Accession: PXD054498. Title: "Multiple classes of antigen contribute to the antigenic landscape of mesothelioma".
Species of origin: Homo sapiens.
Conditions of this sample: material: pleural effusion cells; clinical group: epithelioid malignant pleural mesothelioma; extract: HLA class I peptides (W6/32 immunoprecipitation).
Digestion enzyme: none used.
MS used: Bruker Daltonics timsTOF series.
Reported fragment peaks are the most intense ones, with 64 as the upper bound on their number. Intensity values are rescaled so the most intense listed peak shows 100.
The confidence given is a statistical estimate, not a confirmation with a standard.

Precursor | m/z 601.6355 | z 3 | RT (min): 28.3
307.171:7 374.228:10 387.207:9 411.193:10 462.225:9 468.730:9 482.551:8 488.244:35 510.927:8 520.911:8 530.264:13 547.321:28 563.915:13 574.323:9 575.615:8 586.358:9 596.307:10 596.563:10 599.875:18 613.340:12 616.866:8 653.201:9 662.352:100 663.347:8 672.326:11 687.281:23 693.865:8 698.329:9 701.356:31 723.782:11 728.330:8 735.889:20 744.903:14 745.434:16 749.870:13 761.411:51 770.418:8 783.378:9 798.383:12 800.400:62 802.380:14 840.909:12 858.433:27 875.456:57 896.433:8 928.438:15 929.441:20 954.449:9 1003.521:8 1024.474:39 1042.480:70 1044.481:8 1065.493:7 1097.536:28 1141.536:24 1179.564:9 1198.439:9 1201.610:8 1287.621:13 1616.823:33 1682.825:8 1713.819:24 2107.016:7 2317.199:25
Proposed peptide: ADETRNLQNVDMKIGV
Confidence in the match: 99%
PTMs: none
Calculated monoisotopic mass: 1801.8992 Da
Explained intensity: 56%
Backbone bonds with an ion: 8 of 15
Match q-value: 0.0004
Protein match: CD44 antigen (CD44, P16070)
Protein's organism: Homo sapiens
Observed mass: 1801.885 Da
Identified fragments:
488.244  internal-DMKI
547.321  y5
662.352  y6
663.347  y6+i
687.281  b6
693.865  y12²⁺
735.889  y13-NH3²⁺
749.870  b13-NH3²⁺
761.411  y7
783.378  b7-NH3
800.400  b7
858.433  y8-NH3
875.456  y8
928.438  b8
1003.521  y9
1024.474  b9-H2O
1042.480  b9
1141.536  b10
1616.823  y14
1713.819  y15-H2O